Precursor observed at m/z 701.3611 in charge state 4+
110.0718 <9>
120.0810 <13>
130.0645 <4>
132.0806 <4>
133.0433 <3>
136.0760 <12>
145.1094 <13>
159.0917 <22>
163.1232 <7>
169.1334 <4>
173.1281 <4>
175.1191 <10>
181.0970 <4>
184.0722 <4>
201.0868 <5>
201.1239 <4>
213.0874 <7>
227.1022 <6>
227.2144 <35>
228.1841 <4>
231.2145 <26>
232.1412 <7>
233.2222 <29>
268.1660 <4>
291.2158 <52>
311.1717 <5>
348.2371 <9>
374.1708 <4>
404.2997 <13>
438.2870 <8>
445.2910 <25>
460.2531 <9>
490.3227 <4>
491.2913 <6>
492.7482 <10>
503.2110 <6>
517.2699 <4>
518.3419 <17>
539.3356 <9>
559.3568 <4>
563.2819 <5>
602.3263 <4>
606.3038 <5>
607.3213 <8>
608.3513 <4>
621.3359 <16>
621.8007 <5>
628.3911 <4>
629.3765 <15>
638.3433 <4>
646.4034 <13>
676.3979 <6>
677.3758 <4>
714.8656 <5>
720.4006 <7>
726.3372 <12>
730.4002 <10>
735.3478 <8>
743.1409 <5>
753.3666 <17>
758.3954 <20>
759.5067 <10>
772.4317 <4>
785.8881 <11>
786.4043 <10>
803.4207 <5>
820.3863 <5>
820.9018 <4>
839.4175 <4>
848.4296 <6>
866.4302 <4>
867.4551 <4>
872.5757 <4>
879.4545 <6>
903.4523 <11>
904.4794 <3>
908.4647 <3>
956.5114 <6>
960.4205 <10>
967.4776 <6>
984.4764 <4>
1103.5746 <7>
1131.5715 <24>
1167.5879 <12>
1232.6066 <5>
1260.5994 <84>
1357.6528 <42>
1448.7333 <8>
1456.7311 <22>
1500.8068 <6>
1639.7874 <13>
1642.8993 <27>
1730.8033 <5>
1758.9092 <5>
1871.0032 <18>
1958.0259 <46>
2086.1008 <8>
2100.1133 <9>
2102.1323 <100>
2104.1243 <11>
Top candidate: [+144.1021]-FLSEHPEFEPVNC[+57.0215]AELLQNLK[+144.1021] (strong, 90%)
Monoisotopic mass: 2801.4302 Da
Bonds covered: 14 of 20
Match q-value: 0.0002
Source protein: RsmB/NOP family class I SAM-dependent RNA methyltransferase (rsmB_2, A0A1D3H0M7)
Residues: 369-389
Species: Neisseria gonorrhoeae
Marked peaks: 1260.60: b9, 291.22: y1, 1357.65: b10, 1131.57: b8, 1456.73: b11, 758.40: b5, 518.34: y3, 621.34: b4, 629.38: y4-NH3, 404.30: y2, 646.40: y4, 120.08: immonium F, 145.11: intact tag, 785.89: b12²⁺, 730.40: a5, 492.75: b7²⁺, 110.07: immonium H, 503.21: PEFE internal, 311.17: PVN internal, 1730.80: b13, 1232.61: a9, 621.80: b9-H2O²⁺, 374.17: PEF internal, 984.48: b7, 872.58: y6, 628.39: y4-H2O, 133.04: immonium C(cam)

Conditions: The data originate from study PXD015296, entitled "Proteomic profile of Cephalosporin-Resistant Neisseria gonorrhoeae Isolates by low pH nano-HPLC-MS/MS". The sample was taken from Neisseria gonorrhoeae. Sample details: material: cells; medium: GC agar; time: 20 h growth; extract: whole-cell lysate, tryptic peptides; itraq channels: reference strain ATCC 49226 (114) and three cephalosporin-resistant clinical isolates (115, 116, 117). Enzyme: trypsin. Tandem mass spectra were obtained on Q Exactive.